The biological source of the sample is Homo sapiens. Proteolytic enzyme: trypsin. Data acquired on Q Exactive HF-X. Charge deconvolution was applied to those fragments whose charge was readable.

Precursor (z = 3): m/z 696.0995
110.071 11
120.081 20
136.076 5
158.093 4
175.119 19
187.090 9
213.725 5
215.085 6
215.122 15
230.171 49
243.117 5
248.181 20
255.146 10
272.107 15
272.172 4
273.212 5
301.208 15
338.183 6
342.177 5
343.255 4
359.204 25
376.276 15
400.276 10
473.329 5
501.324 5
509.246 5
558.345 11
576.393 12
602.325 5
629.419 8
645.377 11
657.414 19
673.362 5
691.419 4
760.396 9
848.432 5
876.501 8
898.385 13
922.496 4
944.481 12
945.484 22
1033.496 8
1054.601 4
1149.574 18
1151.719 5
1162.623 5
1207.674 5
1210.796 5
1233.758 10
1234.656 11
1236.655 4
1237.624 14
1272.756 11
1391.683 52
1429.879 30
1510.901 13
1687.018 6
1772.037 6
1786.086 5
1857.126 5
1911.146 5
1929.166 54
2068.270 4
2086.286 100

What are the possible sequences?
1. [+229.1629]-AVTGVPVK[+229.1629]GQDTVK[+229.1629] (99%)

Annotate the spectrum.
ion	m/z
y1+ +K[+229.1629]	376.276
y3+ +TV	576.393
y4+ +D	691.419
y6+ +GQ	876.501
y7+ +K[+229.1629]	1233.758
y9+ +PV	1429.879
y12+ +TGV	1687.018
y13+ +V	1786.086
b1+ +[+229.1629]-A	301.208
b2+ +V	400.276
b3+ +T	501.324
b4+ +G	558.345
b5+ +V	657.414
b8+ +PVK[+229.1629]	1210.796
b11+ +GQD	1510.901
a1+	273.212
a3+	473.329
a5+	629.419
p+	2086.286
cleaved tag	230.171

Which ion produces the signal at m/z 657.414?
m/z 657.414 represents b5+, namely the first 5 residues (AVTGV), charge 1+.